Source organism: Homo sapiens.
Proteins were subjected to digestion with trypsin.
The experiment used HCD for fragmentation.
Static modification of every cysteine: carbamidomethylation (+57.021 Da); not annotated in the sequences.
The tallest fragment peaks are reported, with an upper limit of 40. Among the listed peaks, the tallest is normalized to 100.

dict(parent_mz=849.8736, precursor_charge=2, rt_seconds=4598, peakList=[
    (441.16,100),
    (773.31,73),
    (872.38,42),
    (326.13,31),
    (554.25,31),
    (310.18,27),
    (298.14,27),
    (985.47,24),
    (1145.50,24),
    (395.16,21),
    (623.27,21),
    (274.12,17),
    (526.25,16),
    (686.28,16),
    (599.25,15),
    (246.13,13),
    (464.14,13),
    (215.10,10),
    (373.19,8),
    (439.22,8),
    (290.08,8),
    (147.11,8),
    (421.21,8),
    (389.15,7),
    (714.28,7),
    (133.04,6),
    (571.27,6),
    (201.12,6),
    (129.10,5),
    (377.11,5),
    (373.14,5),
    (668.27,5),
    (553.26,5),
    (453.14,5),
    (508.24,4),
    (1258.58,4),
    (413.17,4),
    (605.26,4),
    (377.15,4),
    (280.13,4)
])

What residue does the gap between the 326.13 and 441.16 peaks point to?
The separation is 115.03, consistent with aspartate (D) at residue mass 115.03.

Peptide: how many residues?
Number of residues: 14.

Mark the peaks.
y1-H2O = 129.10, imm C(cam) = 133.04, y1 = 147.11, int(DV) = 215.10, int(LC-CO) = 246.13, int(LC) = 274.12, int(CE) = 290.08, a3 = 298.14, y2 = 310.18, b3 = 326.13, int(CLV) = 373.19, int(SCE) = 377.11, int(DLC) = 389.15, a4 = 413.17, y3-H2O = 421.21, y3 = 439.22, b4 = 441.16, int(CEY) = 453.14, int(SSCE) = 464.14, a5 = 526.25, b5 = 554.25, y4 = 599.25, y5-H2O = 668.27, y5 = 686.28, b6 = 714.28, y6 = 773.31, y7 = 872.38, y8 = 985.47, y9 = 1145.50, y10 = 1258.58

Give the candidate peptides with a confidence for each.
(pyro)-QDVDLCLVSSCEYK (confidence 0.99)

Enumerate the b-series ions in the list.
b3, b4, b5 and b6.

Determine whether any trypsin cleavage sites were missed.
Missed sites: 0.

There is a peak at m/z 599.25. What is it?
The ion observed at m/z 599.25 is y4. It represents the last 4 residues (CEYK), charge 1+.